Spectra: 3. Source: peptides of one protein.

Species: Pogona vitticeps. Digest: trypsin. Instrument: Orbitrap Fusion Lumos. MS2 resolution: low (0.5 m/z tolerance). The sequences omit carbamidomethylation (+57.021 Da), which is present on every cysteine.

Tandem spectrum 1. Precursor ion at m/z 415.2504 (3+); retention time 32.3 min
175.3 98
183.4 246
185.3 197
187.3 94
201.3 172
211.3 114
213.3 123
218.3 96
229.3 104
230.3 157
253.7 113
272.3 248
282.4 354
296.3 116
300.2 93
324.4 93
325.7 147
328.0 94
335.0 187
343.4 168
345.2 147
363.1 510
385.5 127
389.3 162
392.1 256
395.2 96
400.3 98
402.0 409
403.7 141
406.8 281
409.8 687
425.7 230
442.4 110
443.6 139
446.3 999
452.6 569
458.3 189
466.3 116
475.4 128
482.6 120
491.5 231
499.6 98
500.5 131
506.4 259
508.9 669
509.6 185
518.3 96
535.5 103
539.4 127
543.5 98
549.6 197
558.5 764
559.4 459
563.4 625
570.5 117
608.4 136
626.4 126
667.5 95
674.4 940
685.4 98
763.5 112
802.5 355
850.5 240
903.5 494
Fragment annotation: y2 (218.3), b6^2+ (343.4), y4 (389.3), y8^2+ (402.0), b4 (442.4), y5 (446.3), y9^2+ (452.6), y10^2+ (508.9), b11^2+ or y11-H2O^2+ (549.6), y11^2+ (558.5), b5 (570.5), b6-H2O (667.5), y7 (674.4), b6 (685.4), y8 (802.5), y9 (903.5)
Call: KVLTKDLGGNAK
P(correct): 99%

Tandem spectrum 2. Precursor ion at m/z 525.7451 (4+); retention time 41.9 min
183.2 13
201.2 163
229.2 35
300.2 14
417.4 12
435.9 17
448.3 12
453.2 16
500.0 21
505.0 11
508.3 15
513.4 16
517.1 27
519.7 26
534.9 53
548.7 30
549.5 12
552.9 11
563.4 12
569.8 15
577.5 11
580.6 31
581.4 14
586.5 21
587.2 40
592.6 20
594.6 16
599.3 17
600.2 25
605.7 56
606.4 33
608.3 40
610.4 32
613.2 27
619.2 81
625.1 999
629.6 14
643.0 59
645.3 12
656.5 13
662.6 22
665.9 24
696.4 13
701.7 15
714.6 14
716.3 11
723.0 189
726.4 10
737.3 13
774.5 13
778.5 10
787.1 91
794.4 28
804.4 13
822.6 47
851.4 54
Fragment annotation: a2 (201.2), b2 (229.2), y8^2+ (534.9), y16^3+ (625.1), y10^2+ (643.0), y11^2+ (723.0), y12^2+ (787.1), y13^2+ (822.6)
Call: DLGGNAKCSEYTAEICRR
P(correct): 99%

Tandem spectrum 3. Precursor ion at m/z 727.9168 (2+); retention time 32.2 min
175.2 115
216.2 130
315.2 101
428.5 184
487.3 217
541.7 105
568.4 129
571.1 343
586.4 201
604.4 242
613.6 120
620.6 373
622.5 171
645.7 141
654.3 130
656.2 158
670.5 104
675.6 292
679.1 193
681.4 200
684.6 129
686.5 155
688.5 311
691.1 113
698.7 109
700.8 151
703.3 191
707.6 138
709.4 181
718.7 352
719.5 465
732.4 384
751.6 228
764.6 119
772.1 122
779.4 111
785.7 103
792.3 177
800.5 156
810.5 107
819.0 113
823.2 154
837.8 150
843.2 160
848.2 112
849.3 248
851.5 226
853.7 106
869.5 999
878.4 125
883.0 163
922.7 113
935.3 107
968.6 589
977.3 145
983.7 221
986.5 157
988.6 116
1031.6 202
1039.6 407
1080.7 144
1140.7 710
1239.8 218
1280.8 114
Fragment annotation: y1 (175.2), b2 (216.2), b3 (315.2), b5 (487.3), b6-H2O (568.4), y10^2+ (571.1), b6 or y5-H2O (586.4), y5 (604.4), y11^2+ (620.6), y12^2+ (684.6), parent-H2O^2+ (718.7), y6 (732.4), b8 (851.5), y7 (869.5), b9 (922.7), y8 (968.6), y9 (1039.6), y10 (1140.7), y11 (1239.8), b12 (1280.8)
Call: SKVTAVHKANIMR
P(correct): 99%

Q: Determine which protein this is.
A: Isocitrate dehydrogenase [NAD] subunit, mitochondrial (IDH3A, A0A6J0T351).

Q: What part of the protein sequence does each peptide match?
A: SKVTAVHKANIMR (192-204), KVLTKDLGGNAK (338-349), DLGGNAKCSEYTAEICRR (343-360).

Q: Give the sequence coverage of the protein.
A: Coverage = 36/365 residues = 10%.